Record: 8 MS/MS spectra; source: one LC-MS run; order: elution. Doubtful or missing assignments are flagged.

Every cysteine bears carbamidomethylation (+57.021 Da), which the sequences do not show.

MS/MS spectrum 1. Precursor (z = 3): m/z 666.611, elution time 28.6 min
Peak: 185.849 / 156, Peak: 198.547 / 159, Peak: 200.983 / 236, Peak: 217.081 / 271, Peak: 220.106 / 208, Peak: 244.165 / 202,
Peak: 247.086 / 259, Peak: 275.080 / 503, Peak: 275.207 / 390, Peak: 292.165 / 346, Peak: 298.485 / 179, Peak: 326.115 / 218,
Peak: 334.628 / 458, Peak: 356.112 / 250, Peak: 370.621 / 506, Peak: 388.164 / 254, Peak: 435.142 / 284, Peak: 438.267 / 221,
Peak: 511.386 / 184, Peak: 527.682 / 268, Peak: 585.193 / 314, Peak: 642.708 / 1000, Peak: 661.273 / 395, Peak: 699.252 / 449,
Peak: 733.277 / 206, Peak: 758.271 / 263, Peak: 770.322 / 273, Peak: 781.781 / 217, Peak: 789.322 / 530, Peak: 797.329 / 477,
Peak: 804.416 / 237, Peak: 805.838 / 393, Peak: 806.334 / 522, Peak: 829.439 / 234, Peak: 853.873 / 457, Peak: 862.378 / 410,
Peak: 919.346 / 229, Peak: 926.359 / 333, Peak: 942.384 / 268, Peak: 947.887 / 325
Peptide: NCLAQDEANDDLYYKK + a calcium ion in place of two protons (+37.947 Da) (site open)
Assignment confidence: fairly confident
Taxon: Flavobacterium johnsoniae
Peak annotations:
  247.086 a2
  275.080 b2
  275.207 y2
  388.164 b3
  438.267 y3
  770.322 y12²⁺
  797.329 y13-NH3²⁺
  805.838 y13²⁺
  806.334 y13²⁺+i
  829.439 y6
  853.873 y14-NH3²⁺
  862.378 y14²⁺
  926.359 b15²⁺
  942.384 y15²⁺

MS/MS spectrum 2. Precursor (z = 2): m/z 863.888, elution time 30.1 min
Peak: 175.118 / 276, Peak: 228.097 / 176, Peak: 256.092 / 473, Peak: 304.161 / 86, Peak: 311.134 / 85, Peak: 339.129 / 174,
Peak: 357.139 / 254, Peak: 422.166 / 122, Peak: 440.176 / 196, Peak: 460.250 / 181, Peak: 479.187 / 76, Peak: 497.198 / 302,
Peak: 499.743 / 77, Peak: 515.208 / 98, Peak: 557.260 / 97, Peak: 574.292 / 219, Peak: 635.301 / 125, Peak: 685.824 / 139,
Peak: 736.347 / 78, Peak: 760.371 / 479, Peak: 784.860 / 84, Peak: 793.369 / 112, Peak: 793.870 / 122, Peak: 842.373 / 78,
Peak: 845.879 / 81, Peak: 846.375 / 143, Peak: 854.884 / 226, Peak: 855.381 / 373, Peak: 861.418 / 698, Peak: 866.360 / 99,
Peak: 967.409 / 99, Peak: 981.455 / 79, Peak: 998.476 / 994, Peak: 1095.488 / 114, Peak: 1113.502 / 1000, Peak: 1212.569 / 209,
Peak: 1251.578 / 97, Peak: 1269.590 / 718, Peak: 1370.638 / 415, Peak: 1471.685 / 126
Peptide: (+26.02)-DNTTGVDHTWNGVER
Assignment confidence: fairly confident
Theoretical neutral mass: 1725.7707 Da
Taxon: Flavobacterium johnsoniae
Peak annotations:
  175.118 y1
  228.097 a2
  256.092 b2
  304.161 y2
  339.129 b3-H2O
  357.139 b3
  440.176 b4-H2O
  460.250 y4
  497.198 b5-H2O
  499.743 y8²⁺
  515.208 b5
  557.260 y9²⁺
  574.292 y5
  635.301 y11²⁺
  685.824 y12²⁺
  736.347 y13²⁺
  760.371 y6
  784.860 y14-NH3²⁺
  793.369 y14²⁺
  793.870 y14²⁺+i
  854.884 precursor-H2O²⁺
  855.381 precursor-NH3²⁺
  861.418 y7
  866.360 b8
  967.409 b9
  981.455 y8-NH3
  998.476 y8
  1095.488 y9-H2O
  1113.502 y9
  1212.569 y10
  1251.578 y11-H2O
  1269.590 y11
  1370.638 y12
  1471.685 y13

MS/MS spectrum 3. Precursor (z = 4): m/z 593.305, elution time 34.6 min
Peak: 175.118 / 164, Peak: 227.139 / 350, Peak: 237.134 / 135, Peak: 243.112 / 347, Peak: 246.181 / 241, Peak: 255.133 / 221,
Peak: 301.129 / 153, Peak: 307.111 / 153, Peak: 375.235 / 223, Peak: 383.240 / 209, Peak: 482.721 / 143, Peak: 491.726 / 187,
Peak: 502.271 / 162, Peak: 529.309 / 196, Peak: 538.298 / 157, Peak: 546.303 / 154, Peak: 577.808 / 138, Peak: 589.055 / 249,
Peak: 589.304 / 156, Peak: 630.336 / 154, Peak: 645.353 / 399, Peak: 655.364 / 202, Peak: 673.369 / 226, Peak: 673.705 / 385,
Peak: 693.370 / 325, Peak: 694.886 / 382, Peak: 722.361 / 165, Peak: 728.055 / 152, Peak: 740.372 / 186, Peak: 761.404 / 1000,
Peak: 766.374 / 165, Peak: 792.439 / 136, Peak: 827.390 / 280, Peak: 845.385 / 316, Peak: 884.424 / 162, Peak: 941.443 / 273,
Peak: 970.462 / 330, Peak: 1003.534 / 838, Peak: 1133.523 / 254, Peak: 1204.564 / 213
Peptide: (+42.01)-M(+15.99)YHLLEHVGTKPNVFYHVK
Assignment confidence: leaning
Not ruled out: (+42.01)-MYH(+15.99)LLEHVGTKPNVFYHVK [doubtful]
Peak annotations for the first candidate:
  237.134 int HV
  246.181 y2
  301.129 int YH
  383.240 y3
  482.721 b7-H2O²⁺
  491.726 b7²⁺
  502.271 y8²⁺
  546.303 y4
  589.055 precursor-NH3⁴⁺
  589.304 precursor-NH3⁴⁺+i
  645.353 y11²⁺
  673.369 y17³⁺
  673.705 y17³⁺+i
  693.370 y5
  694.886 y12²⁺
  792.439 y6
  845.385 b6
  1003.534 y8

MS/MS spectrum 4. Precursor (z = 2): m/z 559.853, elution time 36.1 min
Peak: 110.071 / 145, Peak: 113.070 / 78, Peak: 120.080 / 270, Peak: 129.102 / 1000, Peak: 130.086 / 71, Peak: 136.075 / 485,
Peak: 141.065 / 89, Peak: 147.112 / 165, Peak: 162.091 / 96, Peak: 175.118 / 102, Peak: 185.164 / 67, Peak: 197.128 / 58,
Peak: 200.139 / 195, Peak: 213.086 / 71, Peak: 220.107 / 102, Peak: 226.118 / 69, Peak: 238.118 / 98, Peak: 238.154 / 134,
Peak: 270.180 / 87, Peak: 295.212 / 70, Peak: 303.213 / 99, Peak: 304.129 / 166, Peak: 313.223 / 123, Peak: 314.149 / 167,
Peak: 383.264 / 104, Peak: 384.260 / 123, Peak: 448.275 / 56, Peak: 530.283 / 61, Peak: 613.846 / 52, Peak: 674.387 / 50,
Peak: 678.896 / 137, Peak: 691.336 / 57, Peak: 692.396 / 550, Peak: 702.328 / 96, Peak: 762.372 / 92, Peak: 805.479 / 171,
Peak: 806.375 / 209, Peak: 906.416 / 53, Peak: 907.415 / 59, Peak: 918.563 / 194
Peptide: AKLIPFSLTK as its M+1 isotope
Assignment confidence: confident
Molecular formula: C54H92N12O13
Theoretical neutral mass: 1116.6907 Da
Taxon: Flavobacterium johnsoniae
Peak annotations:
  120.080 Imm-F
  129.102 y1-H2O
  130.086 y1-NH3
  147.112 y1
  200.139 b2
  295.212 b3-H2O
  313.223 b3
  448.275 y4
  674.387 y6-H2O
  692.396 y6
  805.479 y7
  918.563 y8

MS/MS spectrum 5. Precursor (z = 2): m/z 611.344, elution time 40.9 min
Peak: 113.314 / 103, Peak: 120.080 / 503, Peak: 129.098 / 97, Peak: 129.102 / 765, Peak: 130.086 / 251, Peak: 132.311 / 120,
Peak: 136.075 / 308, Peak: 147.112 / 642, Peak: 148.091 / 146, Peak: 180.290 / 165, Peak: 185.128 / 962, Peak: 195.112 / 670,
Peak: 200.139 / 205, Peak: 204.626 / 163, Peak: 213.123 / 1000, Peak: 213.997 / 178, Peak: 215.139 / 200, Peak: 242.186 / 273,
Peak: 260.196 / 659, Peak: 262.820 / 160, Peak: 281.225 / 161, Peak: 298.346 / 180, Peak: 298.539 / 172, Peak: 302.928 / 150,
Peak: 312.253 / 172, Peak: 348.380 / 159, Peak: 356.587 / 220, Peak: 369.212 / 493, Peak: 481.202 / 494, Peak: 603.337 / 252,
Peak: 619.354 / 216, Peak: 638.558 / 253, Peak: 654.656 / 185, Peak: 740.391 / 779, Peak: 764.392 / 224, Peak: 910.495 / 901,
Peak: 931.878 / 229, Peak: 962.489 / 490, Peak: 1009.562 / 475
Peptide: (+26.02)-VSVGIHLDDLK
Assignment confidence: fairly confident
Theoretical neutral mass: 1220.6765 Da
Taxon: Flavobacterium johnsoniae
Peak annotations:
  129.102 y1-H2O
  130.086 y1-NH3
  147.112 y1
  185.128 a2
  195.112 b2-H2O
  213.123 b2
  242.186 y2-H2O
  260.196 y2
  369.212 b4
  481.202 int HLDD
  603.337 y5
  619.354 b6
  740.391 y6
  910.495 y8
  962.489 b9
  1009.562 y9

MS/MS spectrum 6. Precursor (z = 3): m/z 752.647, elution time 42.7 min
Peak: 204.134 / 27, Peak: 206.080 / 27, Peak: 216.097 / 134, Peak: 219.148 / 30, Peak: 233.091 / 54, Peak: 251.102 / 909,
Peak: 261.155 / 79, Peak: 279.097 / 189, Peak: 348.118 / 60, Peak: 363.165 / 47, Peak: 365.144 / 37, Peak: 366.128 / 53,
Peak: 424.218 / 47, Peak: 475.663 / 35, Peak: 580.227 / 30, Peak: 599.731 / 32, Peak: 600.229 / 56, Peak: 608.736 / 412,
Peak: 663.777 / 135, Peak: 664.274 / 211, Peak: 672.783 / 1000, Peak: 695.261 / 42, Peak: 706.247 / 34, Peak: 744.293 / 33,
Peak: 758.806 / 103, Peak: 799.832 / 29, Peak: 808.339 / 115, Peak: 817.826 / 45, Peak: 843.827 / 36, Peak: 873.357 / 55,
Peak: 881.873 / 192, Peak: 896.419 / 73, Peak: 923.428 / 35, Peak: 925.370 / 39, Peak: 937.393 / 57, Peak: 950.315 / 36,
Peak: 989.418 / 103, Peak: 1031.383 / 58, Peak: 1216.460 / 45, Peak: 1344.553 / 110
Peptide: DYSQFVGDPAAGNPNNFYGGK with a calcium ion in place of two protons (+37.947 Da); the site is not settled
Assignment confidence: fairly confident
Taxon: Flavobacterium johnsoniae
Peak annotations:
  204.134 y2
  216.097 int SQ
  251.102 a2
  261.155 y3
  279.097 b2
  348.118 b3-H2O
  363.165 int SQF
  366.128 b3
  424.218 y4
  758.806 y15²⁺
  799.832 y16-NH3²⁺
  808.339 y16²⁺
  873.357 y17-NH3²⁺
  881.873 y17²⁺
  896.419 y8
  937.393 y18-NH3²⁺
  950.315 b8
  989.418 y19²⁺

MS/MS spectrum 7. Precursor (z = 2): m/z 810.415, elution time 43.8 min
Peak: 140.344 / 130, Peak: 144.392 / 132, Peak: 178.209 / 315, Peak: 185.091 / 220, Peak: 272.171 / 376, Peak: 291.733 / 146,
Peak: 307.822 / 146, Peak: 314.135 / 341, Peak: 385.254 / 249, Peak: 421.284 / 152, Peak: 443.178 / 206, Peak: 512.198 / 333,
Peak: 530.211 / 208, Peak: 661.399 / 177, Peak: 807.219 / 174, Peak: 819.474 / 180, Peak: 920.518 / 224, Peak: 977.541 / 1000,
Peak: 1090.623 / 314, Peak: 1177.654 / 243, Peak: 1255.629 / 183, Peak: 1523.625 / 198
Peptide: (+26.02)-TGEESIGTSAYLLPR
Assignment confidence: fairly confident
Theoretical neutral mass: 1618.8203 Da
Taxon: Flavobacterium johnsoniae
Peak annotations:
  185.091 b2
  272.171 y2
  314.135 b3
  385.254 y3
  443.178 b4
  512.198 b5-H2O
  530.211 b5
  661.399 y5
  819.474 y7
  920.518 y8
  977.541 y9
  1090.623 y10
  1177.654 y11

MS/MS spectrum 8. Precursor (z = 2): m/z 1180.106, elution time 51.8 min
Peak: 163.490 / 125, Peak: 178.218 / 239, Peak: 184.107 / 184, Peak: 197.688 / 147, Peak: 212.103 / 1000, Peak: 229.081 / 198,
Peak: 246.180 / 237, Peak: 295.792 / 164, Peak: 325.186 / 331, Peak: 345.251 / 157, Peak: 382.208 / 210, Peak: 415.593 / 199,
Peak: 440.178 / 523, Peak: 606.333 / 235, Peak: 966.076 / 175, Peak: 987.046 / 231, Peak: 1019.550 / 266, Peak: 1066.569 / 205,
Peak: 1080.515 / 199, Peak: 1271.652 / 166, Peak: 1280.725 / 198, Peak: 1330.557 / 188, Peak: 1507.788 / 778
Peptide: (+26.02)-SDPNIGKNPMFLNAAGVFDVVK
Assignment confidence: tentative
Peak annotations:
  229.081 b2
  246.180 y2
  325.186 int PNI
  345.251 y3
  382.208 int PNIG
  440.178 b4
  1019.550 y10
  1080.515 b10
  1507.788 y14

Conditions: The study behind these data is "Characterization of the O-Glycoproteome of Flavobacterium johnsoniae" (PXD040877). The sample comes from Flavobacterium johnsoniae UW101. The sample: strain: UW101; extract: SDS-PAGE gel bands, trypsin digest. Cleaved with trypsin. Acquisition instrument: Orbitrap Fusion Lumos.